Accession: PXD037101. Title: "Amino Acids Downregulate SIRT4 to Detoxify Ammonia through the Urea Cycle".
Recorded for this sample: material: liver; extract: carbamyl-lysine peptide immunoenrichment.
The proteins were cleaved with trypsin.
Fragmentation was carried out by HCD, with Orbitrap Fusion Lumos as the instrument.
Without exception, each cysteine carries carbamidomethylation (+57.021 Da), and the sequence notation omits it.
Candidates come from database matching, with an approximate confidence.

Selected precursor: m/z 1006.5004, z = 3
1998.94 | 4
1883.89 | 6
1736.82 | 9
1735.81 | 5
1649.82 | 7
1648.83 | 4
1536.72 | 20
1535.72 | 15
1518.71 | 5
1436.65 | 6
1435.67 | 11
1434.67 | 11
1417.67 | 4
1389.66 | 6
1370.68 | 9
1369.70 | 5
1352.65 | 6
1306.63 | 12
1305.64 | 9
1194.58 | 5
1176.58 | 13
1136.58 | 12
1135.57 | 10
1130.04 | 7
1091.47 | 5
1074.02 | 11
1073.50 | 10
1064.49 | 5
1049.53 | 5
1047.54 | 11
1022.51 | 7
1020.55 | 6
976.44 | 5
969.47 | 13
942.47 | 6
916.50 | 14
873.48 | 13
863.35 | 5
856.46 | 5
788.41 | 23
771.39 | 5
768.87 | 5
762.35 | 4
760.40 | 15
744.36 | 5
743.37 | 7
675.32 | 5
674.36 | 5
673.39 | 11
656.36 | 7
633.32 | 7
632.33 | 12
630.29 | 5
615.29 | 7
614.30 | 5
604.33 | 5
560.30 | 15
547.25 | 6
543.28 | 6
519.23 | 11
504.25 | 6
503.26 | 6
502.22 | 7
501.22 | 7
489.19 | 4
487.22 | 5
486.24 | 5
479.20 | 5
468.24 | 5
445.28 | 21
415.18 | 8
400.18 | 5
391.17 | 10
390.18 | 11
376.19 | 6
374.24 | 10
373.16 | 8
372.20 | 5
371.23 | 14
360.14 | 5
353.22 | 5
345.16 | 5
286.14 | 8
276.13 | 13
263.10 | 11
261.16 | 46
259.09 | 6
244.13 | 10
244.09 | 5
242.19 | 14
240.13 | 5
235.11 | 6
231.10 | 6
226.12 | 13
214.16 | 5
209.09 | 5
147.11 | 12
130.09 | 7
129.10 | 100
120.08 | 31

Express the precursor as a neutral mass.
It is 3016.479 Da, since (m/z − 1.00728) × 3 gives that value.

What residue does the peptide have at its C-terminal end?
That is lysine (K).

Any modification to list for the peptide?
Negative.

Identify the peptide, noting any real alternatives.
{"IKENFQIFDFSLTEEEMKDIDALNK": "high, 99%"}

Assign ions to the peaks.
120.08 [imm. F]; 129.10 [y1-H2O+]; 130.09 [y1-NH3+]; 147.11 [y1+]; 231.10 [internal TE]; 235.11 [internal FS]; 242.19 [b2+]; 244.13 [y2-NH3+]; 261.16 [y2+]; 263.10 [internal FD]; 276.13 [internal FQ]; 353.22 [b3-H2O+]; 360.14 [internal TEE]; 371.23 [b3+]; 374.24 [y3+]; 376.19 [internal IFD]; 390.18 [internal NFQ]; 415.18 [internal DIDA]; 445.28 [y4+]; 468.24 [b4-NH3+]; 489.19 [internal TEEE]; 504.25 [internal QIFD]; 543.28 [y5-NH3+]; 560.30 [y5+]; 633.32 [b10-NH3++]; 656.36 [y6-NH3+]; 673.39 [y6+]; 743.37 [b6-NH3+]; 760.40 [b6+]; 771.39 [y7-NH3+]; 788.41 [y7+]; 856.46 [b7-NH3+]; 873.48 [b7+]; 916.50 [y8+]; 1020.55 [b8+]; 1047.54 [y9+]; 1064.49 [y18-NH3++]; 1135.57 [b9+]; 1136.58 [b9+ isotope]; 1176.58 [y10+]; 1305.64 [y11+]; 1352.65 [b11-NH3+]; 1369.70 [b11+]; 1370.68 [b23-NH3++]; 1417.67 [y12-NH3+]; 1434.67 [y12+]; 1435.67 [y12+ isotope]; 1518.71 [y13-NH3+]; 1535.72 [y13+]; 1536.72 [y13+ isotope]; 1648.83 [y14+]; 1649.82 [y14+ isotope]; 1735.81 [y15+]; 1736.82 [y15+ isotope]

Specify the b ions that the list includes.
b2, b3, b6, b7, b8, b9 and b11.